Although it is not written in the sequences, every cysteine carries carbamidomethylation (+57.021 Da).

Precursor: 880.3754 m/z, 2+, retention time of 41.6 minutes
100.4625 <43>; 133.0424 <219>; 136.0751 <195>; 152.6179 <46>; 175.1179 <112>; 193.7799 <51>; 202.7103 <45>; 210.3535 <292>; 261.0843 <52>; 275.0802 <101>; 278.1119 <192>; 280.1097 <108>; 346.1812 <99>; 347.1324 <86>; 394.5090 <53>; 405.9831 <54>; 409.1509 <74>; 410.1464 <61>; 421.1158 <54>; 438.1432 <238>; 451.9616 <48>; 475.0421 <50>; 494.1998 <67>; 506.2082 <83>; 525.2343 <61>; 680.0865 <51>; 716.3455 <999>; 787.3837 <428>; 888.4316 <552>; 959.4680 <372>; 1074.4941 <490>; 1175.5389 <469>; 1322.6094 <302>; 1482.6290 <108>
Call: YNCFTDATAPICGNR - fairly confident
Molecular formula: C73H110N22O25S2; Calculated mass: 1758.7454 Da; Share of listed intensity explained: 83%; Bond coverage: 11 of 14; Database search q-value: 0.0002; Protein: ADAM10 endopeptidase (LOC116291980, A0A6P8HQW9); Measured neutral mass: 1758.736 Da
Matched peaks:
133.04,C(cam) immonium
136.08,Y immonium
175.12,y1
261.08,b2-17
275.08,internal-NC
278.11,b2
346.18,y3
409.15,internal-CFT
410.15,a3
421.12,b3-17
438.14,b3
506.21,y4
716.35,y6
787.38,y7
888.43,y8
959.47,y9
1074.49,y10
1175.54,y11
1322.61,y12
1482.63,y13

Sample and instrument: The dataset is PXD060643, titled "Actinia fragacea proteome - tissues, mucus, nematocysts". The biological material was derived from Actinia fragacea. The sample: extract: SDT buffer protein extract, trypsin digest. Digestion of the proteins employed trypsin. For these measurements the instrument was Q Exactive HF.